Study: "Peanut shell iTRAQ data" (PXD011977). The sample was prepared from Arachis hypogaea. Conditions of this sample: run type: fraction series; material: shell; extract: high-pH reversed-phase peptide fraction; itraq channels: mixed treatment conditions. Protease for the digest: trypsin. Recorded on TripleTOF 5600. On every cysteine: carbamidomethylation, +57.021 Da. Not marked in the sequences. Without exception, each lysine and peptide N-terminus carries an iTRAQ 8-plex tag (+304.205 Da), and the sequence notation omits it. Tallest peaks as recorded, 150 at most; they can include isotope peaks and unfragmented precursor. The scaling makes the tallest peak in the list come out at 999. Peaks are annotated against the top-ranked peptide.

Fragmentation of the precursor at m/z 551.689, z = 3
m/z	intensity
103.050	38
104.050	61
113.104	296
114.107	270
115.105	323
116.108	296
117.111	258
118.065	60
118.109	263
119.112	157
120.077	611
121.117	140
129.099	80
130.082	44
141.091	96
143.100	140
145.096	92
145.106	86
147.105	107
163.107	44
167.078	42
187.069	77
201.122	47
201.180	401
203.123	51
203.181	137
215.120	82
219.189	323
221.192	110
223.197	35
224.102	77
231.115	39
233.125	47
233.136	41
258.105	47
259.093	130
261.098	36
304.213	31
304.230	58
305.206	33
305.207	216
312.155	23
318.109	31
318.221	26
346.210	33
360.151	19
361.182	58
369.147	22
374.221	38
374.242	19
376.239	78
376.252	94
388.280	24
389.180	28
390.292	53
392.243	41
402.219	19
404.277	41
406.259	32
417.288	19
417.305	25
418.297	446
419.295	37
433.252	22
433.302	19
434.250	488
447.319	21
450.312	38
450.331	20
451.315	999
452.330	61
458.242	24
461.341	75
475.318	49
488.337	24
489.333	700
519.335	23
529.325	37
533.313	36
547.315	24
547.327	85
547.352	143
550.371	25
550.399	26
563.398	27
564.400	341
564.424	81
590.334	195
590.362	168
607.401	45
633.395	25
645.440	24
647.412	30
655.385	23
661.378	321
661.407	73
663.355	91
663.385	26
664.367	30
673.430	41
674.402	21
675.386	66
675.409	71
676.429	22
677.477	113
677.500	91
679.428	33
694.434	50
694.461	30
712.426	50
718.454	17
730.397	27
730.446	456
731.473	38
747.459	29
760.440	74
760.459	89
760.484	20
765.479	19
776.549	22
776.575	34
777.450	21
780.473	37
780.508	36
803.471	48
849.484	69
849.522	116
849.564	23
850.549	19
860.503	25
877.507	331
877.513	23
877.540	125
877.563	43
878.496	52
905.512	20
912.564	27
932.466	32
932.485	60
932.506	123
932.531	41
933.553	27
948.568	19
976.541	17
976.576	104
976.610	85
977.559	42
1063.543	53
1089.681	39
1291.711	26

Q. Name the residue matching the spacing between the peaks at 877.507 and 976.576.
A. The gap comes to 99.069. The residue that fits is valine (V), residue mass 99.068.

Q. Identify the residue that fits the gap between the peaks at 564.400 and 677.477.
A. The spacing comes out at 113.077. That corresponds to leucine or isoleucine (L/I), residue mass 113.084.

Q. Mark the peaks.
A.
* 113.104 = tag reporter
* 114.107 = tag reporter
* 115.105 = tag reporter
* 116.108 = tag reporter
* 117.111 = tag reporter
* 118.109 = tag reporter
* 119.112 = tag reporter
* 121.117 = tag reporter
* 389.180 = int(PSGF)
* 418.297 = b1
* 451.315 = y1
* 461.341 = a2
* 489.333 = b2
* 564.400 = y2
* 673.430 = b4
* 677.477 = y3
* 712.426 = b5-H2O
* 730.446 = b5
* 776.549 = y4
* 877.507 = b6
* 976.576 = b7
* 1089.681 = b8

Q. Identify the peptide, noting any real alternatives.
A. LAPSGFVLLK
Conf.: 0.99
Other contenders: none in contention

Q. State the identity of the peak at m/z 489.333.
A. That peak, m/z 489.333, is b2: the first 2 residues (LA), charge 1+.

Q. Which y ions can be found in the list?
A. y1, y2, y3 and y4.